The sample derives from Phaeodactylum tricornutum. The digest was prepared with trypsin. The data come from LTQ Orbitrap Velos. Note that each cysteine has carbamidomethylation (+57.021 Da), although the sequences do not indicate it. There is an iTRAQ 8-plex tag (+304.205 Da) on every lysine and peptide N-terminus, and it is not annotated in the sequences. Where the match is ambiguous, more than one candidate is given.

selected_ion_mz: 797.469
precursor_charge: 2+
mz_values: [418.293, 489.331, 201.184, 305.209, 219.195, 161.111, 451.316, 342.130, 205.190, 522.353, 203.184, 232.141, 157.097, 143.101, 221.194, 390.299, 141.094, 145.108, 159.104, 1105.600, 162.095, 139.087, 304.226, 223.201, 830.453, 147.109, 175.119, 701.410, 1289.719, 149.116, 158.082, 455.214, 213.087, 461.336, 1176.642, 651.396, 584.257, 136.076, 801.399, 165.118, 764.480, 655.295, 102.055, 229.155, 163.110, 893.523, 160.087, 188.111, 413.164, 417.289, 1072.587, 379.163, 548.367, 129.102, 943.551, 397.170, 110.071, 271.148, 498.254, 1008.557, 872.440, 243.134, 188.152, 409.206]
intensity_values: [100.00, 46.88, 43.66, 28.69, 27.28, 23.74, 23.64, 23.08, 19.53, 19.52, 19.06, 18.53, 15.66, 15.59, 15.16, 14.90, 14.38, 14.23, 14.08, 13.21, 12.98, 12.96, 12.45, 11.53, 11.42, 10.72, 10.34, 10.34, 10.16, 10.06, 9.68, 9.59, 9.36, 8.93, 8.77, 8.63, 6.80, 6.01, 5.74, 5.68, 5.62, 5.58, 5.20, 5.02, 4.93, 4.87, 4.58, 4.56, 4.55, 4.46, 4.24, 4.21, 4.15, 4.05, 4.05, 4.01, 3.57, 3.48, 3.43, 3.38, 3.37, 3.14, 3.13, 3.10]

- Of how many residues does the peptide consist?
  The peptide is 9 residues long.

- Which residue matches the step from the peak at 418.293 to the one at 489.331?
  Difference 71.038, in line with alanine (A) (residue mass 71.037).

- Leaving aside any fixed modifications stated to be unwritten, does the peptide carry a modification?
  No.

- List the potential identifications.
  LAPDELEAK (99%)

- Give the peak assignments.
  immonium E = 102.055, intact tag = 305.209, int(PDE) = 342.130, a(1)+ = 390.299, int(APDE) = 413.164, b(1)+ = 418.293, y(1)+ = 451.316, int(PDEL) = 455.214, a(2)+ = 461.336, b(2)+ = 489.331, y(2)+ = 522.353, int(PDELE) = 584.257, y(3)+ = 651.396, int(PDELEA) = 655.295, b(4)+ = 701.410, y(4)+ = 764.480, b(5)+ = 830.453, y(5)+ = 893.523, y(6)+ = 1008.557, b(7)+ = 1072.587, y(7)+ = 1105.600, y(8)+ = 1176.642

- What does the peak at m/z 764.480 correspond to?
  The peak at m/z 764.480 is the ion y(4)+, which here means the last 4 residues (LEAK), charge 1+.

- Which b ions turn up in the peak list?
  b1, b2, b4, b5 and b7.